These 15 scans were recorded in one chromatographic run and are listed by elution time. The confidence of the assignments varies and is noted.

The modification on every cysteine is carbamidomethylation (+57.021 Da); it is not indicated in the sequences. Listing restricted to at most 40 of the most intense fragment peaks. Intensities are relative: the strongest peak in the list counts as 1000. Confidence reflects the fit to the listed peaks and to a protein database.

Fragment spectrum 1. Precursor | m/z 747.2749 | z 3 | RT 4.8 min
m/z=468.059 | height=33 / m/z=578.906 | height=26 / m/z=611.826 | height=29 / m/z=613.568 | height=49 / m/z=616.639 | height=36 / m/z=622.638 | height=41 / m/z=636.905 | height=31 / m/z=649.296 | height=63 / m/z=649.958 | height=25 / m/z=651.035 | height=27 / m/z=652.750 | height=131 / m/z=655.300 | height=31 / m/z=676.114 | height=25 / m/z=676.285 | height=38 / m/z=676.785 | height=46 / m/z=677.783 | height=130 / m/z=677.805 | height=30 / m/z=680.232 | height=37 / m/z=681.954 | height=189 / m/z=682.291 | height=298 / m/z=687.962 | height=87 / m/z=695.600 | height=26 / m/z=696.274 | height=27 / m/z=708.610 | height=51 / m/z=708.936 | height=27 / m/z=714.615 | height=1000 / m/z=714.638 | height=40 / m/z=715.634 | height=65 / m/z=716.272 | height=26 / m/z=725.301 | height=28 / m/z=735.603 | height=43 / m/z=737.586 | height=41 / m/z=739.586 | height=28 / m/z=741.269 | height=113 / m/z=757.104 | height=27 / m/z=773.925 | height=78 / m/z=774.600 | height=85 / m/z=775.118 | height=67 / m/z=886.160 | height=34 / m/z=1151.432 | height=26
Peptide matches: no reliable match

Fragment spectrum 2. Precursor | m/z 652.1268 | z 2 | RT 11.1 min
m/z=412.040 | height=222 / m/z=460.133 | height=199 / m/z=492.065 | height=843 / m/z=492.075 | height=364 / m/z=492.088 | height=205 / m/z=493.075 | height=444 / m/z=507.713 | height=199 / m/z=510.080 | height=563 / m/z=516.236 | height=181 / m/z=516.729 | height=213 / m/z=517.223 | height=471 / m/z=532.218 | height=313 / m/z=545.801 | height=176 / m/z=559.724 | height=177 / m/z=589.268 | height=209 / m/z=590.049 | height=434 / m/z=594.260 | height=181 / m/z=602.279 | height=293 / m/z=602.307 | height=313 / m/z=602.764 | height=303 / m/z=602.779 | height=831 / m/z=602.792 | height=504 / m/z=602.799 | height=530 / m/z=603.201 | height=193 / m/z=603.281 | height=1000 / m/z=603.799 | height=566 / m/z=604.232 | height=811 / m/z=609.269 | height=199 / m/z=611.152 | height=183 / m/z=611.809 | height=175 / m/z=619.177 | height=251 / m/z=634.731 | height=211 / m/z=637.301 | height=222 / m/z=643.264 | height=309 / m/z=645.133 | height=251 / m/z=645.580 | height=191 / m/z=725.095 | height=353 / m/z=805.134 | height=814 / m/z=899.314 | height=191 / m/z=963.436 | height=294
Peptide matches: none found

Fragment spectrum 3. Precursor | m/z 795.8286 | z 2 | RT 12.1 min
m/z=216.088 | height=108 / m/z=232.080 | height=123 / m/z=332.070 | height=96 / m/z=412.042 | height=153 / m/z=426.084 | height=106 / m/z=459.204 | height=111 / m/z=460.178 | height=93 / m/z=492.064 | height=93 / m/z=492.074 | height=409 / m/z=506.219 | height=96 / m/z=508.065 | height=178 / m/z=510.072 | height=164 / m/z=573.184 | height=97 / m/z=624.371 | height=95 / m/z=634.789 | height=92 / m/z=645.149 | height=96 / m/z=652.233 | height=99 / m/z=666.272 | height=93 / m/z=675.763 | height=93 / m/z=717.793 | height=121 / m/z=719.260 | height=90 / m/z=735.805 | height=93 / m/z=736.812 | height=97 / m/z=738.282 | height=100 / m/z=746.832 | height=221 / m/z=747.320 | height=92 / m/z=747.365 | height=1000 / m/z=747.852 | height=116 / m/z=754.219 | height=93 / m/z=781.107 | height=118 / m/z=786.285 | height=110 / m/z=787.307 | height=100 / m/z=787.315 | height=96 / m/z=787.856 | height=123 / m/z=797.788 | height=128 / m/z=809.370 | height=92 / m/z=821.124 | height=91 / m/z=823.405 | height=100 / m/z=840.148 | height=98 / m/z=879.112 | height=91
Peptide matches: {"LES(ph)ENDEYERAR": "50%", "LESENDEY(ph)ERAR": "10%"}
These differ only in where the modification sits.
Fragment assignments for the leading candidate:
| m/z | ion |
|---|---|
| 746.832 | prec-H3PO4++ |
| 787.315 | prec-NH3++ |
| 823.405 | y_6 |

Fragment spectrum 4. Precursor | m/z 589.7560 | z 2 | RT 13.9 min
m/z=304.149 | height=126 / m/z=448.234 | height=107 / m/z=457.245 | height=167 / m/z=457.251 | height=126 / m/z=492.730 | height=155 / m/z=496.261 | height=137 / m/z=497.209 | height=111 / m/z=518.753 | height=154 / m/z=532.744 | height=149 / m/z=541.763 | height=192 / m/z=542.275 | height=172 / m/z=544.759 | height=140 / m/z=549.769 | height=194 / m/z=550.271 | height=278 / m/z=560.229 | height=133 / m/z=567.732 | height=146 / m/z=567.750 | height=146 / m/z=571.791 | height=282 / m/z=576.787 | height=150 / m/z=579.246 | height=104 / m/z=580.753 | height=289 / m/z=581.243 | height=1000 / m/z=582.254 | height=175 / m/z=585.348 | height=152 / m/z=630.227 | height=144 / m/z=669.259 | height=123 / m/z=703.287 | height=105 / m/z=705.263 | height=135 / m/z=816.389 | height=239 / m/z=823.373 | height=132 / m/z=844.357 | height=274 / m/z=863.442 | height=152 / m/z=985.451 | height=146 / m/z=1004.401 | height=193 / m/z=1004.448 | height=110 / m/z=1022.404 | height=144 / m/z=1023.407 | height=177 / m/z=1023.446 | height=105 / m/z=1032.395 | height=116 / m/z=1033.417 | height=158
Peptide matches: {"REY(ph)TTICR": "95%"}
Mass error: +2.0 ppm
Protein: Interferon-inducible double-stranded RNA-dependent protein kinase activator A (PRKRA, O75569)
Order taken from the database: E2-T4
Fragment assignments:
| m/z | ion |
|---|---|
| 448.234 | y_3 |
| 580.753 | prec-H2O++ |
| 581.243 | prec-NH3++ |
| 630.227 | b_4 |
| 844.357 | b_6 |
| 1004.401 | b_7 |
| 1022.404 | y_7 |
| 1023.407 | y_7 13C |

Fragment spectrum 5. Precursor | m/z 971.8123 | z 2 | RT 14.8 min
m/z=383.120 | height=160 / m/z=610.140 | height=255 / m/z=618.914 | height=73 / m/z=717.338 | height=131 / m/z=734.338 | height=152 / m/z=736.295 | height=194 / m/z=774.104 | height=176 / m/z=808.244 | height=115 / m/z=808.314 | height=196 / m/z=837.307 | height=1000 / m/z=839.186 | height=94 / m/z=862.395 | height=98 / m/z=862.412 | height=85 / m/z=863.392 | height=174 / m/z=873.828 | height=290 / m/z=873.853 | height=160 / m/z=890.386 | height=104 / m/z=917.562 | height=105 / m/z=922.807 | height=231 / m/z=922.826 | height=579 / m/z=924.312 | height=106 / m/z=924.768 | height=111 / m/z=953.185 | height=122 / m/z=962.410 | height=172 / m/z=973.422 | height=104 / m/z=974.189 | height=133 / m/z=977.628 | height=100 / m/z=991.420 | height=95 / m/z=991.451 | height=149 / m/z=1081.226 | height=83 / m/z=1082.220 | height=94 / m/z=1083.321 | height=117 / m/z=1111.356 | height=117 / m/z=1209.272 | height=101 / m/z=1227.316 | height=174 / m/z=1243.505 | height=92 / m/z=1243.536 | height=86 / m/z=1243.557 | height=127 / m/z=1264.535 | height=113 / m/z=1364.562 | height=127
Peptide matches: no confident match

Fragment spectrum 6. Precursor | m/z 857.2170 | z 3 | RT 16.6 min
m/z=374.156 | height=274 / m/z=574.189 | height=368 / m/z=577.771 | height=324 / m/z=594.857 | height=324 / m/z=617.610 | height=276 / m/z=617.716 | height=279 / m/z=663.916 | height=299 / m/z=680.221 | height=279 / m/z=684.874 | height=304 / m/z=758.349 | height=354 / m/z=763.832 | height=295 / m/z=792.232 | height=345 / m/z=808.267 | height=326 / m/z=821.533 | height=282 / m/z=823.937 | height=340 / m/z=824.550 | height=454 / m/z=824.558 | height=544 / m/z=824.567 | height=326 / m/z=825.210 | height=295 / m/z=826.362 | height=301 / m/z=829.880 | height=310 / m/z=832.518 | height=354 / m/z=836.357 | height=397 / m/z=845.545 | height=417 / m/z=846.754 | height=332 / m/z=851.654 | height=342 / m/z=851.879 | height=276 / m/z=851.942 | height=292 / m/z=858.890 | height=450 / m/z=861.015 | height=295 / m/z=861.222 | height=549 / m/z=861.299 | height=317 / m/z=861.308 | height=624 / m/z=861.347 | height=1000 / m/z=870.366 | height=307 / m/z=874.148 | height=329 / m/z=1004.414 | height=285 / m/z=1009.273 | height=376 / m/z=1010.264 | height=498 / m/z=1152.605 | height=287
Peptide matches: no reliable match

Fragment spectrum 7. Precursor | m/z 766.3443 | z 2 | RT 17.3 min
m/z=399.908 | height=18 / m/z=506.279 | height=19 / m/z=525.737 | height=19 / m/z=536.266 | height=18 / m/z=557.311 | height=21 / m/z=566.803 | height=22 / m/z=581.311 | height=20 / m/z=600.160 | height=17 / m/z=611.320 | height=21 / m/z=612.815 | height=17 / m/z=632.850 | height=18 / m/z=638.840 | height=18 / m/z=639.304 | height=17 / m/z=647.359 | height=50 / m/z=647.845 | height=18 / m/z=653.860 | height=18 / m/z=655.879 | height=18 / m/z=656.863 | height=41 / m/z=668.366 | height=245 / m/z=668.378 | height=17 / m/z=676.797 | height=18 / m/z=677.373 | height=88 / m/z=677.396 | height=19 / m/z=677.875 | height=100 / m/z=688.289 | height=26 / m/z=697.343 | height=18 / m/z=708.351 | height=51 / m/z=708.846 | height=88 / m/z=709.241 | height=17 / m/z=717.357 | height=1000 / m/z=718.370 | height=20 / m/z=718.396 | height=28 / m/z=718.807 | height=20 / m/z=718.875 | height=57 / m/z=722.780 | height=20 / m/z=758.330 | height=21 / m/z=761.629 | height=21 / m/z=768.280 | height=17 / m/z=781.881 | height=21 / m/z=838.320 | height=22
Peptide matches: {"S(ph)VASLNRS(ph)PERR": "40%", "SVAS(ph)LNRS(ph)PERR": "10%"}
These differ only in where the modification sits.
Fragment assignments for the leading candidate:
| m/z | ion |
|---|---|
| 557.311 | y_4 |
| 717.357 | prec-H3PO4++ |

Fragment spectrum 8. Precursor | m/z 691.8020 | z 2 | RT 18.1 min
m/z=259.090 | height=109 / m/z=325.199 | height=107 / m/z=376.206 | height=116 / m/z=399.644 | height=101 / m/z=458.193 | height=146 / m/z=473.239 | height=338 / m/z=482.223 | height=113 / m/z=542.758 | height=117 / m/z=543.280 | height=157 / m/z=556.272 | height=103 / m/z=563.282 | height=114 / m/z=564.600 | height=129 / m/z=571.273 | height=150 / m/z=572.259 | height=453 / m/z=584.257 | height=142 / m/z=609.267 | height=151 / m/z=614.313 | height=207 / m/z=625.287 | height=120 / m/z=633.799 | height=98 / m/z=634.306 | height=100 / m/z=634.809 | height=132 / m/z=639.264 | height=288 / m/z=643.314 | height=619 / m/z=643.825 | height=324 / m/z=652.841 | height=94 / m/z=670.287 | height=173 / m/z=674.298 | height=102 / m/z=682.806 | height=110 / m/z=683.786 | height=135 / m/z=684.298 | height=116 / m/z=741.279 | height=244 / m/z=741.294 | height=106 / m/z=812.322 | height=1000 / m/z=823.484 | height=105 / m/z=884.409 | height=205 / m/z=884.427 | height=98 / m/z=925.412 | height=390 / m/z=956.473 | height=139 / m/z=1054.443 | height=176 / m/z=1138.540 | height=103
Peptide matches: {"GAAEELAST(ph)PNDK": "85%"}
Mass error: +9.5 ppm
Protein: Protein FAM117A (FAM117A, Q9C073)
Order taken from the database: G1-E4, S8-T9, P10-K13
Fragment assignments:
| m/z | ion |
|---|---|
| 458.193 | b_5 |
| 473.239 | y_4 |
| 543.280 | a_6 |
| 556.272 | y_5-H3PO4 |
| 571.273 | b_6 |
| 643.314 | y_6-H3PO4 |
| 741.279 | y_6 |
| 812.322 | y_7 |
| 925.412 | y_8 |
| 956.473 | y_9-H3PO4 |
| 1054.443 | y_9 |

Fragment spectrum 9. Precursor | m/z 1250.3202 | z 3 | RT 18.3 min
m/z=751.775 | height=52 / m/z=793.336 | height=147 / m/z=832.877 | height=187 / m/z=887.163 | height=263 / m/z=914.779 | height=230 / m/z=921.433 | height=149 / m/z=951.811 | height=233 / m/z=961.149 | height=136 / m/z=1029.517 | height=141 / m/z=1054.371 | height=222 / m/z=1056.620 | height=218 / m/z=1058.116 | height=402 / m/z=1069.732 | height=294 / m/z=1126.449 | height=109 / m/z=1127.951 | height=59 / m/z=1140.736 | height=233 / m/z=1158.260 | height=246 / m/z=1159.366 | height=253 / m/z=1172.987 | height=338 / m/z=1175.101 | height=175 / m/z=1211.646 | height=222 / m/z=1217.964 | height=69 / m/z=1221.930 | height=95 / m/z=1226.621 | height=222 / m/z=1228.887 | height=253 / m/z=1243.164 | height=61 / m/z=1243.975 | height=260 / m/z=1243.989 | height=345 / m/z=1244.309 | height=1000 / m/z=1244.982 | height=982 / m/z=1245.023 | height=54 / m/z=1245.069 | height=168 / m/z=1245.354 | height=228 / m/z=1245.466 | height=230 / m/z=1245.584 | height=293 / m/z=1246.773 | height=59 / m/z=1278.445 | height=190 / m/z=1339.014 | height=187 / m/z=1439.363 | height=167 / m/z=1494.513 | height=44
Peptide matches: no peptide assigned

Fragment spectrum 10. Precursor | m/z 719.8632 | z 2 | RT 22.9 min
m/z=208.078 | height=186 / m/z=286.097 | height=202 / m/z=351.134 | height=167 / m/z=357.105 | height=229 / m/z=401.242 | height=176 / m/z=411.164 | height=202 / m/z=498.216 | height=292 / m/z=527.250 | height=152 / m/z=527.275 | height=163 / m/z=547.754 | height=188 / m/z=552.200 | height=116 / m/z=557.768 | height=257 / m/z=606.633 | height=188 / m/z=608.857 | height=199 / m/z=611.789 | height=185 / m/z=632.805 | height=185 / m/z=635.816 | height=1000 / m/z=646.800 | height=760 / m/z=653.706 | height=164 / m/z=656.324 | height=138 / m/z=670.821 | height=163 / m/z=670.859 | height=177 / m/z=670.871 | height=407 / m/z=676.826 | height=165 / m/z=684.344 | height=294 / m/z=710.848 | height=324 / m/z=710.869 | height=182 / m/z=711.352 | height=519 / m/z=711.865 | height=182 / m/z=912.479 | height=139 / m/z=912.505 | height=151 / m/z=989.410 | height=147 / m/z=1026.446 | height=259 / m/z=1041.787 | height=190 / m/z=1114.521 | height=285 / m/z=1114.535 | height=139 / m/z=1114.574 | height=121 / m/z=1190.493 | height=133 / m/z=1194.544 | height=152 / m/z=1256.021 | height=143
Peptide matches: no reliable match

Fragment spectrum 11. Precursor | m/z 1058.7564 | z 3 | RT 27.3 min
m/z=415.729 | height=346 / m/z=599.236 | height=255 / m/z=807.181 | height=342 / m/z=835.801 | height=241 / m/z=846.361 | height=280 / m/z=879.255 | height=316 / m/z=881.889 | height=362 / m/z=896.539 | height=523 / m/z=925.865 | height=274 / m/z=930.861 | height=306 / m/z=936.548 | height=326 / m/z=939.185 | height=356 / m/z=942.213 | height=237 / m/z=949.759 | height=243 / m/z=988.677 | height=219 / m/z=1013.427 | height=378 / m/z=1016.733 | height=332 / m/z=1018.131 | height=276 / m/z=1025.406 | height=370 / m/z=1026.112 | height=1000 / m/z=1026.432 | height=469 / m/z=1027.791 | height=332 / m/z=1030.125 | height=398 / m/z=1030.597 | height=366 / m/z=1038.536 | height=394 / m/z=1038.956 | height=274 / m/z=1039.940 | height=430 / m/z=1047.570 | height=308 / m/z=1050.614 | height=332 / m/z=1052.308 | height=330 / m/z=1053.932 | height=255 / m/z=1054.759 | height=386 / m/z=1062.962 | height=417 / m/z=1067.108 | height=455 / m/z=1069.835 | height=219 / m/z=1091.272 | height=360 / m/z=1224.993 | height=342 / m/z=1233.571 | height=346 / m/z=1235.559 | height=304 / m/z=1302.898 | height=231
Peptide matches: unassigned

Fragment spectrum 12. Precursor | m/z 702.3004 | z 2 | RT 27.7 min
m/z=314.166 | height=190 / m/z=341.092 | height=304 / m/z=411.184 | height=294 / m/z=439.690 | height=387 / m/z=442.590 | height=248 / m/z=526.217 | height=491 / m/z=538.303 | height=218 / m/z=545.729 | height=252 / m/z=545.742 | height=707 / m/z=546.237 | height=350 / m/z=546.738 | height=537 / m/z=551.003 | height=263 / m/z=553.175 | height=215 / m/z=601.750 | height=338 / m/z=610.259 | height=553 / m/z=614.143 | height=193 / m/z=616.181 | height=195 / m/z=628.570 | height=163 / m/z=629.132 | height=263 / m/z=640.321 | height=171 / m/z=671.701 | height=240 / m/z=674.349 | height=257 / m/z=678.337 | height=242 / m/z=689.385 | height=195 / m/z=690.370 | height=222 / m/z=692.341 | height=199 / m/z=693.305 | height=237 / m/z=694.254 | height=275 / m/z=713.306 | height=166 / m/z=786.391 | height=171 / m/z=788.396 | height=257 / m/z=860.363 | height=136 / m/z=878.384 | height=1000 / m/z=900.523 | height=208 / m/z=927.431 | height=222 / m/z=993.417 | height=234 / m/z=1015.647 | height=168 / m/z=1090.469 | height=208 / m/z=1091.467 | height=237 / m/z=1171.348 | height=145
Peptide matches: {"SPEPDPY(ph)LSYR": "98%"}
Mass error: +4.0 ppm
Protein: Dual specificity protein kinase CLK3 (CLK3, P49761)
Order taken from the database: S1-P2, P6-Y7, L8-R11
Fragment assignments:
| m/z | ion |
|---|---|
| 411.184 | b_4 |
| 439.690 | y_6++ |
| 526.217 | b_5 |
| 538.303 | y_4 |
| 545.729 | y_8++ |
| 553.175 | internal PDPY(ph) |
| 601.750 | y_9-NH3++ |
| 610.259 | y_9++ |
| 693.305 | prec-H2O++ |
| 860.363 | y_6-H2O |
| 878.384 | y_6 |
| 993.417 | y_7 |
| 1090.469 | y_8 |
| 1091.467 | y_8 13C |

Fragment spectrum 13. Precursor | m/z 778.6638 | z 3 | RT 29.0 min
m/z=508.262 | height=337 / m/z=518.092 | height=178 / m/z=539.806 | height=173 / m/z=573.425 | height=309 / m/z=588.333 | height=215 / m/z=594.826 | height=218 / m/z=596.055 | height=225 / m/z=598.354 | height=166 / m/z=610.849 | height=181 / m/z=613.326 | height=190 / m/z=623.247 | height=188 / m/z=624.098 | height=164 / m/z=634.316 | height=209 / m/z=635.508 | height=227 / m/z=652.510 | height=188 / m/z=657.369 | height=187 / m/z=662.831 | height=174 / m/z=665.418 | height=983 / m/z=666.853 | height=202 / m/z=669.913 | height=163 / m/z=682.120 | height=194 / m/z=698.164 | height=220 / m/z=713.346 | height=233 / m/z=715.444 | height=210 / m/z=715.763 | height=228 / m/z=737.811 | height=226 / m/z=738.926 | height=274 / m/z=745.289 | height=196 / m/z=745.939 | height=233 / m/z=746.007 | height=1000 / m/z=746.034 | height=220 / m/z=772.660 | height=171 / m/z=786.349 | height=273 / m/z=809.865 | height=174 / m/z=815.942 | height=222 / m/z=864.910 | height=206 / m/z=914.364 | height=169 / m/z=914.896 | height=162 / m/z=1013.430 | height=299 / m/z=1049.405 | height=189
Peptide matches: unidentified

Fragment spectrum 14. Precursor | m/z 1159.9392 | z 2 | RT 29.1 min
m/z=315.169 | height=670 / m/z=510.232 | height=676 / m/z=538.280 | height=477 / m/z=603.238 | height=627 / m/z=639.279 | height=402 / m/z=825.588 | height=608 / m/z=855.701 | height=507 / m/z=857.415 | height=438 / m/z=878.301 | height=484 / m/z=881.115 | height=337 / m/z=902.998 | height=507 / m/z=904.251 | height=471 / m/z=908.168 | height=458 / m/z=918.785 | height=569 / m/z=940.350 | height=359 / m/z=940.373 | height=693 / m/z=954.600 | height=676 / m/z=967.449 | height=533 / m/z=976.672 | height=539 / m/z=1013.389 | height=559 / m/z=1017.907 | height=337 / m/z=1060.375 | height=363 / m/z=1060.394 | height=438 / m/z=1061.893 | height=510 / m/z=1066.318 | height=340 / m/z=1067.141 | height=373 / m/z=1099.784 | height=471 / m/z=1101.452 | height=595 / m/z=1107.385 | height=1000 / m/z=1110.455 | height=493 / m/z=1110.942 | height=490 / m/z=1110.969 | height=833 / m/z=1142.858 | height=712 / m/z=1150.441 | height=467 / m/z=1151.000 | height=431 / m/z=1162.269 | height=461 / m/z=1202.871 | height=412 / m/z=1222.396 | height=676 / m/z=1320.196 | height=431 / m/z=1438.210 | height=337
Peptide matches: no confident match

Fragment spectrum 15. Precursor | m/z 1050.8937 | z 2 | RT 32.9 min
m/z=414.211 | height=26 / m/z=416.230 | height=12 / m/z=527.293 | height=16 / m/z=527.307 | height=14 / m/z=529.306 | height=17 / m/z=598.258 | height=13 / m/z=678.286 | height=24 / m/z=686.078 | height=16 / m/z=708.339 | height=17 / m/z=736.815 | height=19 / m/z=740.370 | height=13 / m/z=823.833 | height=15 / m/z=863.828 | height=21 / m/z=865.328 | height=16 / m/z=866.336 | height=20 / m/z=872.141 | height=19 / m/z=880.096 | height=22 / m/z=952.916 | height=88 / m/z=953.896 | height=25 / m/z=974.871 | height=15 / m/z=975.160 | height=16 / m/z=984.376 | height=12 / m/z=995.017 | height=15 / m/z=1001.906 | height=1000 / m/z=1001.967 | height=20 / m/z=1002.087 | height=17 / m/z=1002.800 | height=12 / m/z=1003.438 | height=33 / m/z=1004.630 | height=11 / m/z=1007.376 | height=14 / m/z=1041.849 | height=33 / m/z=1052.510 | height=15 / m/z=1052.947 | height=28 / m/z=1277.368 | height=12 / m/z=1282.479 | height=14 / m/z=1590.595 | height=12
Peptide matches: no confident match

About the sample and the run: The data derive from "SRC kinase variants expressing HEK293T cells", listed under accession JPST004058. The sample was taken from Homo sapiens. Recorded for this sample: strain: HEK293T; material: cell lysate; extract: TiO2 phosphopeptide enrichment. Protein digestion was performed with trypsin.